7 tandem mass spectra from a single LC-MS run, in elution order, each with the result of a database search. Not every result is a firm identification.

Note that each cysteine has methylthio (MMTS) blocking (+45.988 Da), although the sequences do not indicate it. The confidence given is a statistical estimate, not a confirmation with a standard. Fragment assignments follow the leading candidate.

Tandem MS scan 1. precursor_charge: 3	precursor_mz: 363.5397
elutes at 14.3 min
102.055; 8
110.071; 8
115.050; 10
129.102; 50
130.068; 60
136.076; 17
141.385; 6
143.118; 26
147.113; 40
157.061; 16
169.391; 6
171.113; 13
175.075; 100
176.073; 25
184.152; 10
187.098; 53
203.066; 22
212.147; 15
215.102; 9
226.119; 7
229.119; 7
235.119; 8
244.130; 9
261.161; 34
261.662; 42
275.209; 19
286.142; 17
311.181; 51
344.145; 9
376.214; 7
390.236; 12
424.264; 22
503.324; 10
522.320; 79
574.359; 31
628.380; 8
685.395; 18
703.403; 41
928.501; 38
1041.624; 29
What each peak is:
129.102	y1-H2O+
703.403	y6+
147.113	y1+
574.359	y5+
143.118	a2+
275.209	y2+
685.395	y6-H2O+
286.142	b3+
171.113	b2+
390.236	y3+
503.324	y4+
344.145	internal DVE
102.055	immonium E
Potential peptides:
* VADVEALDKK at M+1 - near certain
Measured neutral mass: 1087.597 Da (M+1 peak)

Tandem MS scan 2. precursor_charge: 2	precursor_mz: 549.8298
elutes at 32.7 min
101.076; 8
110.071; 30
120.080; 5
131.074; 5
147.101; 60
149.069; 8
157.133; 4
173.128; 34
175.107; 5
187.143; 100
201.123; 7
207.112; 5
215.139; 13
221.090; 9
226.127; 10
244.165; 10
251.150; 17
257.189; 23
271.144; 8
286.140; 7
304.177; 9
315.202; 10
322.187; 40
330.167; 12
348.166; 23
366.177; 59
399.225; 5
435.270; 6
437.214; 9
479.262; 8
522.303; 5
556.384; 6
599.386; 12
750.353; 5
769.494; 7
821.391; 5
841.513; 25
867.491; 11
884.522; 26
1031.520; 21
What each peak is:
187.143	a2+
884.522	y8+
215.139	b2+
330.167	b3+
599.386	y5+
867.491	y8-NH3+
244.165	y2+
315.202	y3+
286.140	internal DAV
769.494	y7+
399.225	internal IDAV
Potential peptides:
* TIDAVIK[Carbamyl]APK - very likely
Error: +0.5 ppm | Measured neutral mass: 1097.645 Da

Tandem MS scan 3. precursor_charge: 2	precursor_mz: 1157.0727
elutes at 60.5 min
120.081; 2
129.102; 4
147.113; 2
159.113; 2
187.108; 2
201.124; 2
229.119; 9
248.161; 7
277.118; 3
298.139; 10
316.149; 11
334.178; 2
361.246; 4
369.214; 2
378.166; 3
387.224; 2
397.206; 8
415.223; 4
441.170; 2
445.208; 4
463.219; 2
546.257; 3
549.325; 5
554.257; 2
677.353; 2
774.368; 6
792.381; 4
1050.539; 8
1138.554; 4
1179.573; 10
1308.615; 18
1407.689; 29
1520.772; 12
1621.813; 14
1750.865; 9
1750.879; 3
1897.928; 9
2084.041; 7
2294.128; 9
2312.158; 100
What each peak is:
2312.158	precursor+
1407.689	y12+
1308.615	y11+
1621.813	y14+
1520.772	y13+
316.149	b3+
298.139	b3-H2O+
1179.573	y10+
229.119	b2+
1897.928	y16+
1750.865	y15+
397.206	b4-H2O+
1050.539	y9+
248.161	y2+
2084.041	y18+
774.368	b7-H2O+
549.325	y5+
792.381	b7+
361.246	y3+
415.223	b4+
129.102	y1-H2O+
277.118	internal FE
378.166	internal FET
201.124	a2+
147.113	y1+
334.178	internal SVF
463.219	internal ESVF
159.113	internal SV-CO
387.224	a4+
120.081	immonium F
187.108	internal SV
Potential peptides:
* VESVFETIVEEKDEESTLTK at M+1 - near certain
Measured neutral mass: 2312.131 Da (M+1 peak)

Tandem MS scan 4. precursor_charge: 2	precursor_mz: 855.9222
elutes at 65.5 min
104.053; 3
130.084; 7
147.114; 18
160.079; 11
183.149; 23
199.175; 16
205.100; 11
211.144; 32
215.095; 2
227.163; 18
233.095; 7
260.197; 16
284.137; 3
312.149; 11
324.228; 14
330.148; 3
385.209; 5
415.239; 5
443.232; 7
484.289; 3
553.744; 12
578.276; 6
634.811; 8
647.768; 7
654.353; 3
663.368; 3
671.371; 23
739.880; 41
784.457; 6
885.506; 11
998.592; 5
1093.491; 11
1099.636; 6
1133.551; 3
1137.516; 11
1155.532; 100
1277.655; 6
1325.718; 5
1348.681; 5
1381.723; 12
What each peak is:
1155.532	y10+
739.880	y13++
211.144	internal PI
183.149	internal PI-CO
147.114	y1+
260.197	y2+
324.228	internal PIL
205.100	a2+
1137.516	y10-H2O+
1093.491	b10+
634.811	y11++
233.095	b2+
443.232	b4+
130.084	y1-NH3+
578.276	y10++
415.239	a4+
330.148	b3+
104.053	immonium M
Potential peptides:
* MTPILPDSTDMNILK and a sodium ion in place of a proton (+21.982 Da), position not fixed by the fragments - very likely
Measured neutral mass: 1709.830 Da

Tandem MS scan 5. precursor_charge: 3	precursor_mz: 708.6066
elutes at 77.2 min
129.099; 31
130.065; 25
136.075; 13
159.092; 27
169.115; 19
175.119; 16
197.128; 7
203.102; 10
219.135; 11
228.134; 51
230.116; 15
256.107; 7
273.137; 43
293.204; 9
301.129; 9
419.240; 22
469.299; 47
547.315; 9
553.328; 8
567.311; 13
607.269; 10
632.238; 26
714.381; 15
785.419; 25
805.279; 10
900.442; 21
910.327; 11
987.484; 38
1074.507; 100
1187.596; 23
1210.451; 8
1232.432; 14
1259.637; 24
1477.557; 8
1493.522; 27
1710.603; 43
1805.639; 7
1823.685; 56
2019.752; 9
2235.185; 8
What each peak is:
1823.685	y14+
273.137	a2+
1710.603	y13+
159.092	immonium W
632.238	y5+
175.119	y1+
136.075	immonium Y
910.327	y7+
805.279	y12++
301.129	b2+
1210.451	y9+
Potential peptides:
* NWLTDFDWNYDGNHCR with a sodium ion in place of a proton (+21.982 Da); the site is not settled - toss-up
Measured neutral mass: 2122.798 Da

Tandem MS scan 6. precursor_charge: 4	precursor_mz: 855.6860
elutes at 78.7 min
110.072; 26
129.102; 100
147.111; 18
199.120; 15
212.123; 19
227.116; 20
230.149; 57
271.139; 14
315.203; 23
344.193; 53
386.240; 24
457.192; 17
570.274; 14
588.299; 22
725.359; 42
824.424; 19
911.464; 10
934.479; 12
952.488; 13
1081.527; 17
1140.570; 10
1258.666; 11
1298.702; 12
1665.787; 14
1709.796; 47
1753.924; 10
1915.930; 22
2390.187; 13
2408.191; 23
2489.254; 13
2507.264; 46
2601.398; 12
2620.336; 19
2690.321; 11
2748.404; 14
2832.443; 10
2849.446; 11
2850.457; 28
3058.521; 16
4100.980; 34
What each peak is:
129.102	y1-H2O+
230.149	b2+
344.193	b3+
2507.264	y22+
725.359	y7+
2850.457	y25+
110.072	immonium H
386.240	y4+
315.203	y3+
2408.191	y21+
1915.930	y17+
588.299	y6+
2620.336	y23+
212.123	b4-H2O++
824.424	y8+
147.111	y1+
457.192	internal PETE
1081.527	y10+
3058.521	y27-H2O+
570.274	internal PETEI
1665.787	y15+
2390.187	y21-H2O+
2489.254	y22-H2O+
952.488	y9+
934.479	y9-H2O+
2832.443	b24+
Potential peptides:
* TKNPETEIVEILHHLVQN[Deamidated]NQEQVHSDAPAK - toss-up
* TKNPETEIVEILHHLVQNN[Deamidated]QEQVHSDAPAK - long shot
* TKNPETEIVEILHHLVQ[Deamidated]NNQEQVHSDAPAK - long shot
* TKNPETEIVEILHHLVQNNQ[Deamidated]EQVHSDAPAK - long shot
The site of the modification is ambiguous.
Measured neutral mass: 3418.715 Da

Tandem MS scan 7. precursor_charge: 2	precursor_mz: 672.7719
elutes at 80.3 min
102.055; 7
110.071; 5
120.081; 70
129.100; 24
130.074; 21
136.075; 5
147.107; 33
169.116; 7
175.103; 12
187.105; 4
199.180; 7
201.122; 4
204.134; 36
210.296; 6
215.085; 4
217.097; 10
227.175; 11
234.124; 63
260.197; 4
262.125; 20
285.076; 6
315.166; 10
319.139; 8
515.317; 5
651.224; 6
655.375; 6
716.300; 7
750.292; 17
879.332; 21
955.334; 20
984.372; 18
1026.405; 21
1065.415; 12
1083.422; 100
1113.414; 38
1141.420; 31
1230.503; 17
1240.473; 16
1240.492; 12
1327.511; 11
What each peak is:
1083.422	y9+
120.081	immonium F
234.124	a2+
1113.414	a9+
204.134	y2+
1141.420	b9+
1026.405	y8+
879.332	y7+
750.292	y6+
1230.503	y10+
1065.415	y9-H2O+
319.139	b3+
102.055	immonium E
651.224	y5+
187.105	y2-NH3+
Potential peptides:
* NFGFEVCFEGK with a sodium ion in place of a proton (+21.982 Da) (unlocalised) - very likely
Measured neutral mass: 1343.529 Da

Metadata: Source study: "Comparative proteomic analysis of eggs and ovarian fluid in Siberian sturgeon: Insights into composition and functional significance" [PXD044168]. Derived from Acipenser baerii. Proteins were digested with trypsin. Acquired on Orbitrap Exploris 480.